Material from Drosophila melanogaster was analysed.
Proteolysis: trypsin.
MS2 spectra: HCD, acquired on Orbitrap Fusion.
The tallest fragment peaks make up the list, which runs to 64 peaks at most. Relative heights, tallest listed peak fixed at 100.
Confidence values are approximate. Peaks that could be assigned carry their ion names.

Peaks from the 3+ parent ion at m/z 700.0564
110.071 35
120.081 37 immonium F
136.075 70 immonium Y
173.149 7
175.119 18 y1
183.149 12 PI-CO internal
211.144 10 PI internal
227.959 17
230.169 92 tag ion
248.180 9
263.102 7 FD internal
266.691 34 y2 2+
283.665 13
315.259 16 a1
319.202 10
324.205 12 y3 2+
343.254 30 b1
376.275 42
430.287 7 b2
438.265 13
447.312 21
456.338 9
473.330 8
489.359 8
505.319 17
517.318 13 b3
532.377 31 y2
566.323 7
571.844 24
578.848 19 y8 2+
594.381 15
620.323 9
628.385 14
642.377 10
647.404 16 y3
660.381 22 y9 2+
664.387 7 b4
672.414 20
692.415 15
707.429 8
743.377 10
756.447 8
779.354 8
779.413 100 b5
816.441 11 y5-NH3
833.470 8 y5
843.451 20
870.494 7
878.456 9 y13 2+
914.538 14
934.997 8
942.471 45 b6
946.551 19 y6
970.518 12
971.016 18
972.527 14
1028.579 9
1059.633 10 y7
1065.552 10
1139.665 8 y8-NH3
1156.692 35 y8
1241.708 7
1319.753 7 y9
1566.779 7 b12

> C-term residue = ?
Arginine, written R.

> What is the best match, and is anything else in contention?
[+229.1629]-LSSFDYPIIADDK[+229.1629]R [high, 99%]

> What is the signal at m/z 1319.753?
Assignment for m/z 1319.753: y9, i.e. the last 9 residues (YPIIADDKR), charge 1+.

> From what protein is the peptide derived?
1-Cys peroxiredoxin (Prx6005-RA, H0RNE1), residues 97 to 110; number of other genes with the same peptide: 1.

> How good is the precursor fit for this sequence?
Calc. m/z 700.0577, error -1.8 ppm.

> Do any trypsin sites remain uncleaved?
Total missed: 1 (after K13).